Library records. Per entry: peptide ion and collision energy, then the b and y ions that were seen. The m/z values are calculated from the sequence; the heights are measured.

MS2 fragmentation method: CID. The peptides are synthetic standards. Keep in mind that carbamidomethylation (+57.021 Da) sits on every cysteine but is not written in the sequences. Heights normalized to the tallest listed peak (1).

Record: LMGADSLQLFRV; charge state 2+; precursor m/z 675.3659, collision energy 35
MZ 245.132 INT 0.147 = b2
MZ 274.187 INT 0.259 = y2
MZ 302.153 INT 0.094 = b3
MZ 373.190 INT 0.065 = b4
MZ 388.245 INT 0.001 = y6++
MZ 421.256 INT 0.495 = y3
MZ 431.761 INT 0.003 = y7++
MZ 488.217 INT 0.329 = b5
MZ 489.274 INT 0.080 = y8++
MZ 524.793 INT 0.020 = y9++
MZ 534.340 INT 0.632 = y4
MZ 553.304 INT 0.184 = y10++
MZ 575.249 INT 0.086 = b6
MZ 616.826 INT 0.845 = b11++
MZ 618.824 INT 0.450 = y11++
MZ 662.398 INT 0.908 = y5
MZ 688.333 INT 0.141 = b7
MZ 775.482 INT 0.281 = y6
MZ 816.392 INT 0.227 = b8
MZ 862.515 INT 0.654 = y7
MZ 929.476 INT 0.231 = b9
MZ 977.541 INT 0.470 = y8
MZ 1048.579 INT 0.103 = y9
MZ 1076.544 INT 0.222 = b10
MZ 1105.600 INT 1.000 = y10
MZ 1232.646 INT 0.002 = b11
MZ 1236.641 INT 0.026 = y11

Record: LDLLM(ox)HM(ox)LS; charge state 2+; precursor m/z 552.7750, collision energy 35
MZ 219.134 INT 0.023 = y2
MZ 229.118 INT 0.091 = b2
MZ 252.118 INT 0.001 = y4++
MZ 342.202 INT 0.157 = b3
MZ 366.169 INT 0.016 = y3
MZ 370.194 INT 0.010 = b6++
MZ 382.177 INT 0.015 = y6++
MZ 438.720 INT 0.201 = y7++
MZ 443.712 INT 0.264 = b7++
MZ 455.286 INT 0.061 = b4
MZ 496.233 INT 0.047 = y8++
MZ 500.254 INT 1.000 = b8++
MZ 503.228 INT 0.157 = y4
MZ 602.322 INT 0.050 = b5
MZ 650.264 INT 0.239 = y5
MZ 739.381 INT 0.031 = b6
MZ 763.348 INT 0.180 = y6
MZ 876.432 INT 0.156 = y7
MZ 886.416 INT 0.162 = b7
MZ 991.459 INT 0.042 = y8
MZ 999.500 INT 0.028 = b8

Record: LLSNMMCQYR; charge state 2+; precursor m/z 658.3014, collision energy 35
MZ 227.175 INT 0.129 = b2
MZ 314.207 INT 0.077 = b3
MZ 338.182 INT 0.163 = y2
MZ 379.160 INT 0.008 = y5++
MZ 428.250 INT 0.088 = b4
MZ 444.680 INT 0.072 = y6++
MZ 466.241 INT 0.267 = y3
MZ 501.701 INT 0.044 = y7++
MZ 545.217 INT 0.752 = y8++
MZ 559.291 INT 0.257 = b5
MZ 601.759 INT 0.247 = y9++
MZ 626.271 INT 0.704 = y4
MZ 690.331 INT 0.076 = b6
MZ 757.312 INT 0.915 = y5
MZ 850.362 INT 0.048 = b7
MZ 888.352 INT 0.294 = y6
MZ 978.421 INT 0.050 = b8
MZ 1002.395 INT 0.224 = y7
MZ 1089.427 INT 1.000 = y8
MZ 1141.484 INT 0.115 = b9
MZ 1202.511 INT 0.010 = y9

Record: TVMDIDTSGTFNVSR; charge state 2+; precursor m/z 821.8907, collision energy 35
MZ 262.151 INT 0.175 = y2
MZ 332.164 INT 0.037 = b3
MZ 361.219 INT 0.103 = y3
MZ 434.220 INT 0.011 = y8++
MZ 447.191 INT 0.142 = b4
MZ 475.262 INT 0.438 = y4
MZ 484.743 INT 0.011 = y9++
MZ 542.257 INT 0.211 = y10++
MZ 560.275 INT 0.226 = b5
MZ 598.799 INT 0.018 = y11++
MZ 622.331 INT 0.482 = y5
MZ 656.312 INT 0.056 = y12++
MZ 675.302 INT 0.240 = b6
MZ 721.833 INT 0.884 = y13++
MZ 723.378 INT 0.395 = y6
MZ 771.367 INT 0.050 = y14++
MZ 776.349 INT 0.257 = b7
MZ 780.400 INT 0.931 = y7
MZ 863.382 INT 0.218 = b8
MZ 867.432 INT 0.521 = y8
MZ 920.403 INT 0.083 = b9
MZ 968.480 INT 0.434 = y9
MZ 1021.451 INT 0.144 = b10
MZ 1083.506 INT 1.000 = y10
MZ 1168.519 INT 0.102 = b11
MZ 1196.591 INT 0.190 = y11
MZ 1282.562 INT 0.086 = b12
MZ 1311.618 INT 0.199 = y12
MZ 1381.630 INT 0.244 = b13
MZ 1442.658 INT 0.133 = y13
MZ 1468.662 INT 0.068 = b14
MZ 1541.726 INT 0.006 = y14

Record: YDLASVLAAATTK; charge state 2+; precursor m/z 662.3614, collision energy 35
MZ 248.160 INT 0.042 = y2
MZ 279.098 INT 0.154 = b2
MZ 338.205 INT 0.002 = y7++
MZ 349.208 INT 0.264 = y3
MZ 392.182 INT 0.227 = b3
MZ 420.245 INT 0.411 = y4
MZ 431.256 INT 0.001 = y9++
MZ 463.219 INT 0.211 = b4
MZ 491.282 INT 0.581 = y5
MZ 523.316 INT 0.049 = y11++
MZ 550.251 INT 0.107 = b5
MZ 562.320 INT 0.699 = y6
MZ 649.319 INT 0.209 = b6
MZ 675.404 INT 1.000 = y7
MZ 762.403 INT 0.250 = b7
MZ 774.472 INT 0.388 = y8
MZ 833.440 INT 0.193 = b8
MZ 861.504 INT 0.976 = y9
MZ 904.477 INT 0.217 = b9
MZ 932.541 INT 0.461 = y10
MZ 975.515 INT 0.205 = b10
MZ 1045.625 INT 0.287 = y11
MZ 1076.562 INT 0.045 = b11
MZ 1160.652 INT 0.041 = y12
MZ 1177.610 INT 0.009 = b12

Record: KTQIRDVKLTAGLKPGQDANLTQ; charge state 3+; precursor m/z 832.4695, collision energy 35
MZ 236.150 INT 0.002 = b4++
MZ 248.124 INT 0.025 = y2
MZ 314.200 INT 0.002 = b5++
MZ 358.208 INT 0.017 = b3
MZ 361.208 INT 0.019 = y3
MZ 421.248 INT 0.010 = b7++
MZ 471.293 INT 0.026 = b4
MZ 475.251 INT 0.019 = y4
MZ 485.296 INT 0.026 = b8++
MZ 536.275 INT 0.026 = y10++
MZ 541.838 INT 0.100 = b9++
MZ 546.288 INT 0.049 = y5
MZ 592.362 INT 0.088 = b10++
MZ 592.817 INT 0.088 = y11++
MZ 621.328 INT 0.010 = y12++
MZ 627.394 INT 0.020 = b5
MZ 627.880 INT 0.163 = b11++
MZ 656.391 INT 0.074 = b12++
MZ 656.846 INT 0.074 = y13++
MZ 661.315 INT 0.037 = y6
MZ 707.370 INT 0.043 = y14++
MZ 712.933 INT 0.514 = b13++
MZ 742.421 INT 0.185 = b6
MZ 776.980 INT 0.728 = b14++
MZ 789.374 INT 0.131 = y7
MZ 825.507 INT 0.005 = b15++
MZ 841.489 INT 0.026 = b7
MZ 846.395 INT 0.028 = y8
MZ 877.494 INT 0.114 = y17++
MZ 918.047 INT 0.093 = b17++
MZ 935.007 INT 0.050 = y18++
MZ 943.448 INT 0.279 = y9
MZ 975.560 INT 0.228 = b18++
MZ 1011.079 INT 0.137 = b19++
MZ 1068.100 INT 0.346 = b20++
MZ 1071.543 INT 0.109 = y10
MZ 1082.668 INT 0.073 = b9
MZ 1124.642 INT 1.000 = b21++
MZ 1133.629 INT 0.045 = y21++
MZ 1175.166 INT 0.711 = b22++
MZ 1183.716 INT 0.477 = b10
MZ 1184.153 INT 0.477 = y22++
MZ 1184.627 INT 0.202 = y11
MZ 1241.648 INT 0.059 = y12
MZ 1254.753 INT 0.010 = b11
MZ 1311.774 INT 0.005 = b12
MZ 1312.686 INT 0.025 = y13
MZ 1413.733 INT 0.020 = y14
MZ 1424.858 INT 0.013 = b13
MZ 1526.817 INT 0.009 = y15
MZ 1552.953 INT 0.002 = b14

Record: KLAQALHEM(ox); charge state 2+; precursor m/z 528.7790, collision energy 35
MZ 166.053 INT 0.068 = y1
MZ 221.145 INT 0.005 = b4++
MZ 242.186 INT 0.096 = b2
MZ 273.123 INT 0.001 = y4++
MZ 295.096 INT 0.165 = y2
MZ 313.205 INT 0.075 = b6++
MZ 313.223 INT 0.075 = b3
MZ 381.735 INT 0.198 = b7++
MZ 408.189 INT 0.014 = y7++
MZ 432.155 INT 0.546 = y3
MZ 441.282 INT 0.041 = b4
MZ 446.256 INT 0.608 = b8++
MZ 464.731 INT 0.028 = y8++
MZ 512.319 INT 0.090 = b5
MZ 545.239 INT 0.193 = y4
MZ 616.276 INT 0.327 = y5
MZ 625.403 INT 0.279 = b6
MZ 744.334 INT 0.196 = y6
MZ 762.462 INT 0.596 = b7
MZ 815.372 INT 1.000 = y7
MZ 891.505 INT 0.199 = b8
MZ 928.456 INT 0.662 = y8

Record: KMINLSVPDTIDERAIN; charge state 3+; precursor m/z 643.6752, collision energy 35
MZ 187.117 INT 0.001 = b3++
MZ 237.145 INT 0.001 = y4++
MZ 244.138 INT 0.002 = b4++
MZ 246.145 INT 0.011 = y2
MZ 260.143 INT 0.001 = b2
MZ 317.182 INT 0.003 = y3
MZ 344.197 INT 0.002 = b6++
MZ 359.180 INT 0.004 = y6++
MZ 373.227 INT 0.005 = b3
MZ 393.731 INT 0.003 = b7++
MZ 415.722 INT 0.015 = y7++
MZ 442.257 INT 0.004 = b8++
MZ 466.246 INT 0.008 = y8++
MZ 473.283 INT 0.013 = y4
MZ 487.270 INT 0.004 = b4
MZ 550.294 INT 0.023 = b10++
MZ 572.286 INT 0.125 = y10++
MZ 600.354 INT 0.034 = b5
MZ 602.326 INT 0.025 = y5
MZ 606.836 INT 0.081 = b11++
MZ 621.820 INT 0.015 = y11++
MZ 664.350 INT 0.015 = b12++
MZ 665.336 INT 0.014 = y12++
MZ 687.386 INT 0.012 = b6
MZ 717.353 INT 0.153 = y6
MZ 721.878 INT 0.004 = y13++
MZ 728.871 INT 0.007 = b13++
MZ 778.899 INT 0.004 = y14++
MZ 786.454 INT 0.138 = b7
MZ 806.922 INT 0.038 = b14++
MZ 830.437 INT 0.017 = y7
MZ 835.441 INT 0.003 = y15++
MZ 842.440 INT 0.200 = b15++
MZ 883.507 INT 0.002 = b8
MZ 898.982 INT 1.000 = b16++
MZ 931.484 INT 0.006 = y8
MZ 998.534 INT 0.006 = b9
MZ 1046.511 INT 0.004 = y9
MZ 1099.582 INT 0.017 = b10
MZ 1143.564 INT 0.011 = y10
MZ 1212.666 INT 0.001 = b11
MZ 1242.632 INT 0.001 = y11
MZ 1327.693 INT 0.001 = b12
MZ 1329.664 INT 0.001 = y12
MZ 1442.749 INT 0.001 = y13
MZ 1669.875 INT 0.001 = y15

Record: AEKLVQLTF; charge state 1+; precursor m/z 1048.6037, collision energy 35
MZ 329.182 INT 0.021 = b3
MZ 380.218 INT 0.004 = y3
MZ 442.266 INT 0.122 = b4
MZ 508.277 INT 0.055 = y4
MZ 541.334 INT 0.288 = b5
MZ 607.345 INT 0.054 = y5
MZ 669.393 INT 0.247 = b6
MZ 720.429 INT 0.049 = y6
MZ 782.477 INT 0.983 = b7
MZ 848.524 INT 0.245 = y7
MZ 883.525 INT 1.000 = b8
MZ 977.567 INT 0.008 = y8

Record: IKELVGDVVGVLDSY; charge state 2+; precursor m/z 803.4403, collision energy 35
MZ 242.186 INT 0.008 = b2
MZ 269.113 INT 0.091 = y2
MZ 371.229 INT 0.037 = b3
MZ 378.219 INT 0.009 = b7++
MZ 384.140 INT 0.051 = y3
MZ 477.287 INT 0.032 = b9++
MZ 484.313 INT 0.062 = b4
MZ 497.224 INT 0.198 = y4
MZ 505.798 INT 0.009 = b10++
MZ 555.332 INT 0.049 = b11++
MZ 583.381 INT 0.311 = b5
MZ 596.293 INT 0.039 = y5
MZ 640.403 INT 0.086 = b6
MZ 653.314 INT 0.270 = y6
MZ 669.387 INT 0.106 = b13++
MZ 712.903 INT 1.000 = b14++
MZ 746.898 INT 0.015 = y14++
MZ 752.383 INT 0.188 = y7
MZ 755.430 INT 0.136 = b7
MZ 851.451 INT 0.082 = y8
MZ 854.498 INT 0.245 = b8
MZ 953.567 INT 0.639 = b9
MZ 966.478 INT 0.019 = y9
MZ 1010.588 INT 0.082 = b10
MZ 1023.499 INT 0.262 = y10
MZ 1109.656 INT 0.969 = b11
MZ 1122.568 INT 0.097 = y11
MZ 1222.741 INT 0.278 = b12
MZ 1235.652 INT 0.020 = y12
MZ 1337.767 INT 0.108 = b13
MZ 1364.694 INT 0.038 = y13
MZ 1424.800 INT 0.013 = b14
MZ 1492.789 INT 0.001 = y14

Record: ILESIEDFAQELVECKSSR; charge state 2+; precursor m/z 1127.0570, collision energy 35
MZ 349.183 INT 0.088 = y3
MZ 356.218 INT 0.027 = b3
MZ 443.250 INT 0.062 = b4
MZ 477.278 INT 0.092 = y4
MZ 554.277 INT 0.038 = y9++
MZ 556.334 INT 0.070 = b5
MZ 618.306 INT 0.024 = y10++
MZ 637.309 INT 0.601 = y5
MZ 653.825 INT 0.039 = y11++
MZ 685.377 INT 0.053 = b6
MZ 727.359 INT 0.092 = y12++
MZ 766.351 INT 1.000 = y6
MZ 784.872 INT 0.049 = y13++
MZ 800.404 INT 0.186 = b7
MZ 849.394 INT 0.139 = y14++
MZ 865.420 INT 0.698 = y7
MZ 905.936 INT 0.141 = y15++
MZ 947.472 INT 0.074 = b8
MZ 949.452 INT 0.597 = y16++
MZ 952.969 INT 0.022 = b16++
MZ 978.504 INT 0.684 = y8
MZ 996.485 INT 0.056 = b17++
MZ 1013.973 INT 0.480 = y17++
MZ 1018.509 INT 0.100 = b9
MZ 1070.515 INT 0.153 = y18++
MZ 1107.546 INT 0.570 = y9
MZ 1146.568 INT 0.078 = b10
MZ 1235.605 INT 0.712 = y10
MZ 1275.610 INT 0.182 = b11
MZ 1306.642 INT 0.875 = y11
MZ 1388.694 INT 0.105 = b12
MZ 1453.710 INT 0.982 = y12
MZ 1487.763 INT 0.077 = b13
MZ 1568.737 INT 0.600 = y13
MZ 1616.805 INT 0.050 = b14
MZ 1697.780 INT 0.516 = y14
MZ 1776.836 INT 0.024 = b15
MZ 1810.864 INT 0.066 = y15
MZ 1897.896 INT 0.042 = y16
MZ 1904.931 INT 0.021 = b16
MZ 1991.963 INT 0.042 = b17

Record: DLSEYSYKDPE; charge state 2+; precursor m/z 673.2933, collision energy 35
MZ 229.118 INT 0.043 = b2
MZ 245.113 INT 0.408 = y2
MZ 316.150 INT 0.035 = b3
MZ 326.153 INT 0.001 = y5++
MZ 360.140 INT 0.184 = y3
MZ 445.193 INT 0.057 = b4
MZ 451.201 INT 0.013 = y7++
MZ 488.235 INT 0.237 = y4
MZ 551.240 INT 0.018 = b9++
MZ 559.238 INT 0.154 = y9++
MZ 599.767 INT 0.121 = b10++
MZ 608.256 INT 0.171 = b5
MZ 615.780 INT 0.026 = y10++
MZ 651.298 INT 0.244 = y5
MZ 695.288 INT 0.094 = b6
MZ 738.330 INT 0.426 = y6
MZ 858.352 INT 0.140 = b7
MZ 901.394 INT 0.366 = y7
MZ 986.447 INT 0.143 = b8
MZ 1030.436 INT 0.089 = y8
MZ 1101.474 INT 1.000 = b9
MZ 1117.468 INT 0.169 = y9
MZ 1198.526 INT 0.012 = b10
MZ 1230.552 INT 0.001 = y10